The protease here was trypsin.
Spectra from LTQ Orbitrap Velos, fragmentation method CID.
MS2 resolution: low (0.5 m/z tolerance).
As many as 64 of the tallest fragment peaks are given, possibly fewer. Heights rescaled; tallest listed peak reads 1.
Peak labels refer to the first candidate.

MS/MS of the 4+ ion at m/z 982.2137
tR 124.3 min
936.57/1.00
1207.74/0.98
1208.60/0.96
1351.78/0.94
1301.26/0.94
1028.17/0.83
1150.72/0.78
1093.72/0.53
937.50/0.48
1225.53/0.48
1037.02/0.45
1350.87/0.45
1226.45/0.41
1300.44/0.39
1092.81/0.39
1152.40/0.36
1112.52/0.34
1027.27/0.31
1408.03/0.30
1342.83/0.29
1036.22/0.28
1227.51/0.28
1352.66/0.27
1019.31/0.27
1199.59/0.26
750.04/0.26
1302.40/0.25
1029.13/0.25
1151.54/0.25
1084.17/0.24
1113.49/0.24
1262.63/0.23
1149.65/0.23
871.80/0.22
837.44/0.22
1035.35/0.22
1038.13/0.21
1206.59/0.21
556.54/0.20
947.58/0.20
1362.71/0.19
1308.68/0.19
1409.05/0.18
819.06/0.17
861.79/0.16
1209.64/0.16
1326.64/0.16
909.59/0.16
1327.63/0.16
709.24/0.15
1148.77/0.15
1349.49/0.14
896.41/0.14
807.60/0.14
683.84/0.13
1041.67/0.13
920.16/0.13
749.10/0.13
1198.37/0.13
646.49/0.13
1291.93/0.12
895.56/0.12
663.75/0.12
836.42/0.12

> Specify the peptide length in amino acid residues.
33 residues long.

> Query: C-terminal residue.
Arginine (R).

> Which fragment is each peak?
y7+ (936.57), y20++ (1207.74), y19++ (1150.72), y7+ M+1 (937.50), b11+ (1225.53), b11+ M+1 (1226.45), y21++ (1300.44), b10+ (1112.52), b18++ (1027.27), y23++ (1408.03), y12++ (750.04), b10+ M+1 (1113.49), y10+ (1262.63), y6+ (837.44), y8+ (1035.35), b12-H2O+ (1308.68), b12+ (1326.64), b12+ M+1 (1327.63), y5+ (709.24), y9+ (1148.77), y13++ (807.60), b12++ (663.75), b8+ (836.42)

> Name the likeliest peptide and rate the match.
#1 AQAHAENNEFITWNDIQAC(+57.02)VDHVNLVVQEEHER(+10.01) (99%)